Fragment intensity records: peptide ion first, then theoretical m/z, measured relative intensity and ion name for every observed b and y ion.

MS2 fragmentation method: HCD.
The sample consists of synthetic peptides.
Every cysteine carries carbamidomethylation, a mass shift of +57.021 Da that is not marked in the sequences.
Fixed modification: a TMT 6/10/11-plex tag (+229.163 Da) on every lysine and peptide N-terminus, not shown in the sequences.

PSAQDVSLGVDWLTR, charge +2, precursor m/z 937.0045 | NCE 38
[1698.8900:2] "b14"
[1546.7860:2] "y14"
[1484.7583:1] "b12"
[1459.7540:2] "y13"
[1388.7168:2] "y12"
[1298.6790:14] "b11"
[1260.6583:4] "y11"
[1183.6520:3] "b10"
[1145.6313:17] "y10"
[1084.5836:7] "b9"
[1046.5629:6] "y9"
[1027.5621:4] "b8"
[959.5309:3] "y8"
[914.4781:11] "b7"
[846.4468:5] "y7"
[827.4460:11] "b6"
[789.4254:1] "y6"
[728.3776:40] "b5"
[690.3569:4] "y5"
[613.3507:9] "b4"
[575.3300:100] "y4"
[485.2921:14] "b3"
[414.2550:16] "b2"
[389.2507:5] "y3"
[276.1666:6] "y2"
[175.1190:29] "y1"

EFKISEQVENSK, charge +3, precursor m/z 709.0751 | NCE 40
[1548.8674:3] "b9"
[1419.8248:6] "b8"
[1320.7563:15] "b7"
[1262.6790:20] "y9"
[1192.6978:15] "b6"
[1149.5948:36] "y8"
[1063.6552:9] "b5"
[1062.5629:13] "y7"
[933.5203:20] "y6"
[884.0063:10] "y11++"
[875.4748:6] "b11++"
[863.5391:22] "b3"
[831.9588:10] "b10++"
[810.4720:5] "y10++"
[805.4617:37] "y5"
[774.9373:19] "b9++"
[710.4160:29] "b8++"
[706.3933:94] "y4"
[660.8818:100] "b7++"
[596.8525:71] "b6++"
[577.3507:65] "y3"
[532.3312:33] "b5++"
[506.2812:28] "b2"
[488.8152:24] "b4++"
[463.3078:52] "y2"
[432.2732:48] "b3++"
[376.2757:41] "y1"
[359.2128:48] "b1"

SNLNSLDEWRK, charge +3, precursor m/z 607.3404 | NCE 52
[1102.5577:1] "b8"
[973.5152:3] "b7"
[847.4988:2] "y4"
[745.4042:8] "b5"
[718.4562:3] "y3"
[658.3721:29] "b4"
[544.3292:33] "b3"
[532.3768:1] "y2"
[431.2452:100] "b2"
[424.2530:6] "y4++"
[376.2757:62] "y1"
[359.7317:12] "y3++"
[317.2022:47] "b1"
[266.6920:2] "y2++"

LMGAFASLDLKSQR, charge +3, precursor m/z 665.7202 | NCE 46
[1652.8992:2] "y13"
[1521.8586:4] "y12"
[1464.8372:1] "y11"
[1393.8000:5] "y10"
[1248.6859:3] "b10"
[1246.7317:9] "y9"
[1175.6946:10] "y8"
[1135.6019:12] "b9"
[1088.6625:5] "y7"
[1020.5750:3] "b8"
[975.5784:9] "y6"
[907.4909:11] "b7"
[860.5515:28] "y5"
[826.9532:4] "y13++"
[820.4589:23] "b6"
[761.4330:5] "y12++"
[749.4218:47] "b5"
[747.4675:6] "y4"
[732.9222:2] "y11++"
[697.4037:4] "y10++"
[623.8694:4] "y9++"
[602.3533:100] "b4"
[588.3509:3] "y8++"
[544.8349:2] "y7++"
[531.3162:63] "b3"
[488.2929:4] "y6++"
[474.2948:33] "b2"
[430.7794:47] "y5++"
[390.2096:19] "y3"
[374.2374:3] "y4++"
[343.2543:76] "b1"
[303.1775:11] "y2"
[175.1190:62] "y1"

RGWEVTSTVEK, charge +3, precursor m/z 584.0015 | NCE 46
[1146.6105:3] "b8"
[1045.5629:3] "b7"
[958.5308:4] "b6"
[893.5141:9] "y6"
[857.4831:8] "b5"
[792.4664:17] "y5"
[758.4147:52] "b4"
[705.4344:15] "y4"
[629.3721:9] "b3"
[604.3867:36] "y3"
[573.8089:2] "b8++"
[523.2850:8] "b7++"
[505.3183:96] "y2"
[479.7690:13] "b6++"
[443.2928:6] "b2"
[429.2452:15] "b5++"
[386.2713:13] "b1"
[379.7110:100] "b4++"
[376.2757:74] "y1"
[315.1897:12] "b3++"
[222.1500:13] "b2++"
[193.6393:7] "b1++"

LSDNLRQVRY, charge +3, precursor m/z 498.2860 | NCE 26
[772.4402:6] "b5"
[659.3562:29] "b4"
[578.3378:18] "b8++"
[575.8018:6] "y9++"
[565.3093:18] "y4"
[545.3132:88] "b3"
[528.8036:18] "b7++"
[474.7723:100] "y7++"
[464.7743:12] "b6++"
[430.2863:6] "b2"
[182.0812:12] "y1"

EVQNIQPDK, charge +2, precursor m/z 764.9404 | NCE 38
[1153.6051:7] "b8"
[1071.5996:6] "y7"
[941.5254:25] "b6"
[829.4981:6] "y5"
[813.4668:26] "b5"
[716.4140:8] "y4"
[700.3827:39] "b4"
[588.3555:61] "y3"
[586.3398:16] "b3"
[491.3027:8] "y2"
[458.2812:22] "b2"
[376.2757:100] "y1"
[359.2128:39] "b1"

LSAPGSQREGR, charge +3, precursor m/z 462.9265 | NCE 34
[655.3976:17] "b5"
[606.8303:17] "b10++"
[578.3196:50] "b9++"
[522.7627:50] "y10++"
[513.7983:17] "b8++"
[501.3234:100] "b3"
[443.7281:17] "y8++"
[430.2863:33] "b2"
[361.1830:17] "y3"
[232.1404:50] "y2"
[175.1190:33] "y1"

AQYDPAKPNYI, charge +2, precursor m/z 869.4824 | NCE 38
[1232.7040:3] "b7"
[1146.6356:2] "y8"
[1031.6086:35] "y7"
[934.5559:2] "y6"
[875.4460:13] "b6"
[863.5188:10] "y5"
[803.9351:4] "b10++"
[722.4034:12] "b9++"
[707.3562:100] "b4"
[616.8556:42] "b7++"
[592.3292:11] "b3"
[506.2609:8] "y4"
[429.2659:29] "b2"
[301.2073:27] "b1"
[295.1652:1] "y2"

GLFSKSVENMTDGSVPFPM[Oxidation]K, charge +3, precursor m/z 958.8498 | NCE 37
[1222.6339:6] "y9"
[1177.7345:6] "b7"
[1128.0928:6] "b17++"
[1006.0322:28] "b15++"
[991.6341:6] "b5"
[956.4980:83] "b14++"
[912.9819:45] "b13++"
[884.4712:100] "b12++"
[864.4851:51] "y5"
[826.9578:21] "b11++"
[776.4339:36] "b10++"
[767.4323:13] "y4"
[710.9136:89] "b9++"
[653.8922:55] "b8++"
[634.3762:9] "b4"
[620.3639:89] "y3"
[589.3709:26] "b7++"
[547.3442:15] "b3"
[539.8367:36] "b6++"
[523.3112:4] "y2"
[496.3207:17] "b5++"
[432.7462:6] "y5++"
[384.2198:9] "y4++"
[376.2757:98] "y1"
[310.6856:57] "y3++"
[287.1917:17] "b1"

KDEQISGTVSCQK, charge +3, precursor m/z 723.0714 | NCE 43
[1216.6937:1] "b7"
[1095.5665:4] "y8"
[1072.6403:2] "b5"
[1008.5345:3] "y7"
[959.5562:12] "b4"
[951.5131:2] "y6"
[850.4654:6] "y5"
[831.4976:8] "b3"
[751.3970:29] "y4"
[733.3795:2] "y11++"
[702.4550:17] "b2"
[664.3650:14] "y3"
[659.3744:6] "b8++"
[608.8505:14] "b7++"
[587.4281:7] "b1"
[580.3398:12] "b6++"
[536.8238:16] "b5++"
[504.3343:25] "y2"
[480.2817:75] "b4++"
[416.2525:68] "b3++"
[376.2757:55] "y1"
[351.7312:100] "b2++"
[332.6861:2] "y3++"
[294.2177:5] "b1++"

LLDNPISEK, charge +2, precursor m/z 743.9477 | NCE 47
[1031.5570:1] "y7"
[916.5301:3] "y6"
[895.5450:2] "b6"
[802.4872:14] "y5"
[782.4610:8] "b5"
[705.4344:5] "y4"
[685.4082:29] "b4"
[592.3503:31] "y3"
[571.3653:80] "b3"
[505.3183:13] "y2"
[456.3383:25] "b2"
[376.2757:46] "y1"
[343.2543:100] "b1"